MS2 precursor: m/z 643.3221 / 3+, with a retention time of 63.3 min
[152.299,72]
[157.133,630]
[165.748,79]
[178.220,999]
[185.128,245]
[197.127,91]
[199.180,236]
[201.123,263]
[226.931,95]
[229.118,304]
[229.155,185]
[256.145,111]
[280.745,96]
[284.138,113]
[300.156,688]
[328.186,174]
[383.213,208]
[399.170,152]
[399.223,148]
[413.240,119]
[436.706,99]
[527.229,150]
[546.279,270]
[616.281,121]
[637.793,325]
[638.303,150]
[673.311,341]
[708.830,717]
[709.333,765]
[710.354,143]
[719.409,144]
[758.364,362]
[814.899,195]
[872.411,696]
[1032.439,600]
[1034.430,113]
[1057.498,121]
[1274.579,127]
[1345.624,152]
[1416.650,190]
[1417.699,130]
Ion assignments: 157.133 a(2), 185.128 b(2), 201.123 LD-CO internal, 229.118 LD internal, 300.156 b(3), 328.186 DLV internal, 383.213 y(3), 399.223 DLVA internal, 413.240 b(4), 436.706 y(6)++, 546.279 y(4), 637.793 y(8)++, 673.311 y(9)++, 708.830 y(10)++, 709.333 y(5), 758.364 y(11)++, 814.899 y(12)++, 872.411 y(6), 1032.439 y(7), 1274.579 y(8), 1345.624 y(9), 1416.650 y(10)
Possible sequences:
#1 ALDLVAAK[+114.0429]C[+57.0215]YYYHAR - 0.99
Modifications: a diglycine remnant of ubiquitin on K8 and carbamidomethylation on C9 | Formula: C87H130N24O24S | Calculated mass: 1926.9411 Da | Explained intensity: 70% | Bonds covered: 11 of 14 | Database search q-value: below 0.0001 | From protein: 26S proteasome non-ATPase regulatory subunit 3 (PSMD3, O43242) | Location: 202-216 | Precursor neutral mass: 1926.944 Da | Residues the ladder does not order: A1-L2, H13-R15

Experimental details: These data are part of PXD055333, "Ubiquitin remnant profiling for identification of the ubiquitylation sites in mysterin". Taxonomy: Homo sapiens. Recorded for this sample: strain: HEK293T; material: cells; genotype: mysterin wild type overexpression; extract: K-ε-GG ubiquitin remnant peptide enrichment. Digestion: trypsin. Acquisition: HCD on Orbitrap Fusion Lumos.